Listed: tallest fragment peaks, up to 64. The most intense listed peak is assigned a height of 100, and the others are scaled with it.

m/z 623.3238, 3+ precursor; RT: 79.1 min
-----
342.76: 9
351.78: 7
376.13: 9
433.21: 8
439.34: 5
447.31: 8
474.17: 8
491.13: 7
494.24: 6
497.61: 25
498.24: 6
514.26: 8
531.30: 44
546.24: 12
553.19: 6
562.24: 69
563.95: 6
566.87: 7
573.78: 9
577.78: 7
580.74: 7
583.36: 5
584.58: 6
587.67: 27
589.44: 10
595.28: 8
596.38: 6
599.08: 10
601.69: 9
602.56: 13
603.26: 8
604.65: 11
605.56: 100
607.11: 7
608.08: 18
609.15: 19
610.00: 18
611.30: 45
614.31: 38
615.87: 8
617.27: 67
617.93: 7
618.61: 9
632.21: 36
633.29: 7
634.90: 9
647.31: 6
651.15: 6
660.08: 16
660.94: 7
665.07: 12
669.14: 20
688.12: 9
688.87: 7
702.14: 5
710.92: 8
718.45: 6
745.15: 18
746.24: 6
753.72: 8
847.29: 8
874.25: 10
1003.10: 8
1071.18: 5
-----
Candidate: (tmt)-FHSTYEELTGWLR
Certainty: very strong
Lower-ranked matches: none
PTMs: a TMT 6/10/11-plex tag on the N-terminus
Theoretical neutral mass: 1866.9467 Da
Error: +1.5 ppm
Share of listed intensity explained: 33%
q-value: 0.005
From protein: Microtubule-actin cross-linking factor 1, isoforms 6/7 (Macf1, Q69ZZ9)
Protein positions: 1489-1501
Organism: Mus musculus
Measured neutral mass: 1866.950 Da
Fragment assignments: 474.17 -> y3, 531.30 -> y4, 632.21 -> y5, 745.15 -> y6, 874.25 -> y7, 514.26 -> b2, 702.14 -> b4, 497.61 -> b6++, 562.24 -> b7++, 618.61 -> b8++, 847.29 -> b12++ or b5-H2O, 617.27 -> prec-H2O+++, 633.29 -> y5 13C

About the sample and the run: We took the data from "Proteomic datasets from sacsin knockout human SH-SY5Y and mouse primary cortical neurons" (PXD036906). The sample comes from Mus musculus. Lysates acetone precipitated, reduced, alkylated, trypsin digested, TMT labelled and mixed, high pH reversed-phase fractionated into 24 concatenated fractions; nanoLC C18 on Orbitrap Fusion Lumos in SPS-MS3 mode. Proteins were subjected to digestion with trypsin. Fragment ions were generated by CID. The fragment scans are low resolution (about ±0.5 m/z).